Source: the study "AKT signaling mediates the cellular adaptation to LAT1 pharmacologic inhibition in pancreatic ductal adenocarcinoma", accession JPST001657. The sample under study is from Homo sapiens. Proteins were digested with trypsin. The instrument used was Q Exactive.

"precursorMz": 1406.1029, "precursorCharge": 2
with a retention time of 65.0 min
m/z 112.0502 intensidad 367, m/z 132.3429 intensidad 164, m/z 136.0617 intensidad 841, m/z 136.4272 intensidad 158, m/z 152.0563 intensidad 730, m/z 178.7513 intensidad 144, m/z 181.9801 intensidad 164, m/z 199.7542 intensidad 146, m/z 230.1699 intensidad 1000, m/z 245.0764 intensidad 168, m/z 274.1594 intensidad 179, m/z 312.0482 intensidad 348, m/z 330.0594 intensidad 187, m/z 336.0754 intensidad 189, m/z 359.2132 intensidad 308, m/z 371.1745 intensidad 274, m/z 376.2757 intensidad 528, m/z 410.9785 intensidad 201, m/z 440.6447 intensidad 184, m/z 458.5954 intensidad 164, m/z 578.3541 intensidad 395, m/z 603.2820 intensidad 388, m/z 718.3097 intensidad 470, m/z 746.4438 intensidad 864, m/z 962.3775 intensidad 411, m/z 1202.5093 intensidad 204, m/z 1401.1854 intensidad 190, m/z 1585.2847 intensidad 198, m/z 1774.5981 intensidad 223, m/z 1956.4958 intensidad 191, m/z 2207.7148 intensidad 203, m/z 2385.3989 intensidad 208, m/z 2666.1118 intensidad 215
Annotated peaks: y1 +K[+229.1629] 376.2757, y3 +AM 578.3541, y5 +PA 746.4438, b1 +[+229.1629]-E 359.2132, b3 +ED 603.2820, b4 +D 718.3097, b6 +ED 962.3775, int. PAAM 371.1745, whole tag 230.1699
Possible sequences: {"[+229.1629]-EEDDEDEDEDEDEIEPAAMK[+229.1629]": "fairly high"}
Modified residues: a TMT 6/10/11-plex tag on the N-terminus and a TMT 6/10/11-plex tag on K20
Calculated mass: 2810.1853 Da
Mass error: +2.1 ppm
Share of listed intensity explained: 44%
Backbone bonds with an ion: 7 of 19
Source protein: Nucleolin (NCL, P19338)
Taxon: Homo sapiens
Neutral mass: 2810.191 Da
Peptide ends: one end was not made by the enzyme